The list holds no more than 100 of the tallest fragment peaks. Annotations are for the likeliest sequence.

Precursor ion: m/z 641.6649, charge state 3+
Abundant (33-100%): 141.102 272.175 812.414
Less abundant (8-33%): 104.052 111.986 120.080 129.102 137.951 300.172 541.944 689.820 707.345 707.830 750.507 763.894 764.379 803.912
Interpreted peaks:
129.10	y1-H2O
272.18	a2
300.17	b2
541.94	y14+++
707.35	y12++
763.89	y13++
803.91	y14-NH3++
812.41	y14++
Best hit: IWPLENC[+71.0371]IEHGGEKVK, speculative, 30%; else something else, fair, 70%

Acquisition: Organism(s): Eubacterium maltosivorans. Sample conditions: material: cells; medium: basal medium with 2.5 g/L peptone and 2.5 g/L yeast extract; time: late exponential phase. The enzyme used for digestion was trypsin. Recorded with HCD fragmentation (instrument: Orbitrap Exploris 480).